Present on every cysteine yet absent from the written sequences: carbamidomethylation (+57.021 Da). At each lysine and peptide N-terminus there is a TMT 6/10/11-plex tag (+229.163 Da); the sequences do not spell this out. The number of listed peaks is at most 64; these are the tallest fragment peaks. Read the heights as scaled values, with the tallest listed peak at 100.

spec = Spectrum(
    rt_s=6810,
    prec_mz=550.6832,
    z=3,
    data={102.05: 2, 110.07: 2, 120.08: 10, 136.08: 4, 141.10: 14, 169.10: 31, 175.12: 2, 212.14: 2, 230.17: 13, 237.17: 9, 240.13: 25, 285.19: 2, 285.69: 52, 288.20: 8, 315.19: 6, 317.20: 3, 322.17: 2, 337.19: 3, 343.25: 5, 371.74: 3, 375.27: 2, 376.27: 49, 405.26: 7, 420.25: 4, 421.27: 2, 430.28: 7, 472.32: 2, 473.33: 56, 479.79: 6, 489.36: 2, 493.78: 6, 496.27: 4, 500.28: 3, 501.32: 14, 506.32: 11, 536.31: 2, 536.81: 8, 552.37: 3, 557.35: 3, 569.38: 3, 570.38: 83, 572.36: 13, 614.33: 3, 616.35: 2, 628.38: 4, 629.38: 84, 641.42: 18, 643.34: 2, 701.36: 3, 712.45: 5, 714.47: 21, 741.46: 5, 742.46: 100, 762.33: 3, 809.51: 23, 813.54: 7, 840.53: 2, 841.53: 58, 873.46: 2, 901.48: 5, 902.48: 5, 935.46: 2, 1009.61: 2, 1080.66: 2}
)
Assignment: SLAAGLVPAAPPK (secure)
PTMs: only the fixed ones
Monoisotopic mass: 1649.0282 Da
Mass error: -0.2 ppm
Explained intensity: 83%
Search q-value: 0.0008
Protein match: Microtubule-associated protein (MAP4, A0ABI8AQJ9)
Position in protein: 1849-1861
Termini: one end was not made by the enzyme
Assigned peaks: y1 at 376.27 | y2 at 473.33 | y2²⁺ at 237.17 | y3 at 570.38 | y3²⁺ at 285.69 | y4 at 641.42 | y5 at 712.45 | y6 at 809.51 | y6²⁺ at 405.26 | b1 at 317.20 | b2 at 430.28 | b3 at 501.32 | b4 at 572.36 | b5 at 629.38 | b6 at 742.46 | b7 at 841.53 | b9 at 1009.61 | b10 at 1080.66 | y3-H2O at 552.37 | a6 at 714.47 | a7 at 813.54 | PA-CO internal at 141.10 | PA internal at 169.10 | PAA internal at 240.13 | PAAP internal at 337.19 | tag ion at 230.17

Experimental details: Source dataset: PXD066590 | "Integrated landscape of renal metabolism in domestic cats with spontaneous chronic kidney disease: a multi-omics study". The sample material stems from Felis catus. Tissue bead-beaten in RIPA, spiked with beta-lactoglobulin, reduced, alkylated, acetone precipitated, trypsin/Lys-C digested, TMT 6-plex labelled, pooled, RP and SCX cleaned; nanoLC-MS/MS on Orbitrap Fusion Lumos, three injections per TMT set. Conditions of this sample: material: kidney cortex. Cleaved with trypsin. Spectra from Orbitrap Fusion Lumos.